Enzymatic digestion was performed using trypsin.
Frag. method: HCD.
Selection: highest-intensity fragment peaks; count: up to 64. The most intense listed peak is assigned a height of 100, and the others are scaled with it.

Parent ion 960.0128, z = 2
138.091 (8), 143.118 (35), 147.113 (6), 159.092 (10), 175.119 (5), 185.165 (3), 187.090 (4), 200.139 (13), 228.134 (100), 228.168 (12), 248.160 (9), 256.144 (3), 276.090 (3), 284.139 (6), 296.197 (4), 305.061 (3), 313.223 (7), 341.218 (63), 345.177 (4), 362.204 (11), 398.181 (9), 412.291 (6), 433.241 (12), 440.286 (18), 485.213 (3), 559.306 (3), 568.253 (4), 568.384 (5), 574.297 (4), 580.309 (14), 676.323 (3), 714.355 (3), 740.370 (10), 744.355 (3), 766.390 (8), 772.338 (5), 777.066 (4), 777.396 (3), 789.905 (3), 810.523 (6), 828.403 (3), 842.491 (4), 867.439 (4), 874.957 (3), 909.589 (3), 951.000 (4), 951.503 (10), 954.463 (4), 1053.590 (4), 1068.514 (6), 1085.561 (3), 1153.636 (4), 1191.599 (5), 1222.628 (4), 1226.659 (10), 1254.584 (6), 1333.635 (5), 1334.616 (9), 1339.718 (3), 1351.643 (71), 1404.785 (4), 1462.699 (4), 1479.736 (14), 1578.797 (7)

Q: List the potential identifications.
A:
- (cam)-LGIVKPWNSTWFANTK, 90%

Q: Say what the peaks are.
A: a1+ 143.118; y1+ 147.113; Imm-W 159.092; a2+ 200.139; b2+ 228.134; y2+ 248.160; int PW-CO 256.144; int PW 284.139; a3+ 313.223; b3+ 341.218; y3-NH3+ 345.177; y3+ 362.204; int PWN 398.181; a4+ 412.291; y4+ 433.241; b4+ 440.286; int PWNS 485.213; b5+ 568.384; y5+ 580.309; y11++ 676.323; y12++ 740.370; y6+ 766.390; int PWNSTW 772.338; y13++ 789.905; y7+ 867.439; y15++ 874.957; parent-H2O++ 951.000; parent-NH3++ 951.503; y8+ 954.463; y9+ 1068.514; b10+ 1153.636; y10+ 1254.584; y11-H2O+ 1333.635; y11-NH3+ 1334.616; b11+ 1339.718; y11+ 1351.643; y12-NH3+ 1462.699; y12+ 1479.736; y13+ 1578.797

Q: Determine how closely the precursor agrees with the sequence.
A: With a calculated m/z of 960.0123, the error comes to +0.5 ppm.

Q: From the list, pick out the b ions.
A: b2, b3, b4, b5, b10 and b11.

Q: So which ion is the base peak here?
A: The ion b2+ accounts for m/z 228.134: the first 2 residues (LG), charge 1+.

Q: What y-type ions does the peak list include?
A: y1, y2, y3, y4, y5, y6, y7, y8, y9, y10, y11, y12, y13 and y15.